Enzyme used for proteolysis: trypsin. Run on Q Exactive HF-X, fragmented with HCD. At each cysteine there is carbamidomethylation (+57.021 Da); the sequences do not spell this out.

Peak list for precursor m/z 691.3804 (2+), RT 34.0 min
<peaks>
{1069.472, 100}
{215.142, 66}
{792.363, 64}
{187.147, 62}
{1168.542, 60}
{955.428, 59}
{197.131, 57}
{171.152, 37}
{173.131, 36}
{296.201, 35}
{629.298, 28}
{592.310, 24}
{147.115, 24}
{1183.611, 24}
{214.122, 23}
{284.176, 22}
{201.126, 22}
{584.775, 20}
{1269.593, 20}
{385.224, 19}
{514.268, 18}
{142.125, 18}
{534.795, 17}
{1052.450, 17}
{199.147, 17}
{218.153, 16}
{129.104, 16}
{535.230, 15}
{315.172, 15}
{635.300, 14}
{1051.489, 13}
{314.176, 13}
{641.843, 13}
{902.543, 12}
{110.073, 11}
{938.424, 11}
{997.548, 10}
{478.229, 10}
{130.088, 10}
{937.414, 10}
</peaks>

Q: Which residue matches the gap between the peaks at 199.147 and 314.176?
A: Spacing 115.029 -> aspartate (D), residue mass 115.027.

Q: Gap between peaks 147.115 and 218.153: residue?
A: The spacing comes out at 71.038. That corresponds to alanine (A), residue mass 71.037.

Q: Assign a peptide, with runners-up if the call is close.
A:
1) VVDAGTHEELLAK, very strong, 99%

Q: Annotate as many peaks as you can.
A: immonium H at 110.07, y1-H2O at 129.10, y1-NH3 at 130.09, y1 at 147.12, a2 at 171.15, b2 at 199.15, y2-NH3 at 201.13, y2 at 218.15, b3 at 314.18, y10 2+ at 534.80, y11 2+ at 592.31, y12 2+ at 641.84, y9 at 997.55, y11 at 1183.61
Looks chimeric with: ITVNYYDETHK, 2+, precursor 691.84. Ions: b2 at 215.14, y2 at 284.18, y3 at 385.22, y4 at 514.27, y5 at 629.30, y6 at 792.36, y7 at 955.43, y8 at 1069.47, y9 at 1168.54, y10 at 1269.59